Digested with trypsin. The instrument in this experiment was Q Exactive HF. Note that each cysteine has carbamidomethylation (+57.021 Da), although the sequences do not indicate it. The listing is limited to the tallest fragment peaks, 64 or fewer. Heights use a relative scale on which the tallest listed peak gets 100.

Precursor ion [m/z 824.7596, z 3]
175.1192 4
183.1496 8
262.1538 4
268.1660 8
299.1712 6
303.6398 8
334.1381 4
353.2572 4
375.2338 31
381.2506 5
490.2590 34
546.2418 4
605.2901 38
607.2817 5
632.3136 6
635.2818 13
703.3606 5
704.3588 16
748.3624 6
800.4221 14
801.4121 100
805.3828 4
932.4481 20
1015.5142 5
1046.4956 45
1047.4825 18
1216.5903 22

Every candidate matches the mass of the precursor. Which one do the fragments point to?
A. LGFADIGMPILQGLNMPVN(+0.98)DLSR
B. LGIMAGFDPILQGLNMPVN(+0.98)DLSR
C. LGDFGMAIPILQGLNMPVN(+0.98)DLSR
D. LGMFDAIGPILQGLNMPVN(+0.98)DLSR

Result: D, LGMFDAIGPILQGLNMPVN(+0.98)DLSR. Matched b and y ions per candidate: 12 for A, 12 for B, 12 for C and 14 for D.

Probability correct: 0.99
Labelled peaks: 175.12 is y(1), 262.15 is y(2), 375.23 is y(3), 490.26 is y(4), 605.29 is y(5), 704.36 is y(6), 801.41 is y(7), 932.45 is y(8), 1046.50 is y(9), 1216.59 is y(11), 635.28 is b(6), 748.36 is b(7), 805.38 is b(8), 1015.51 is b(10), 546.24 is b(5)-18, 268.17 is int(IGP), 299.17 is int(LQG), 334.14 is int(FDA), 381.25 is int(IGPI)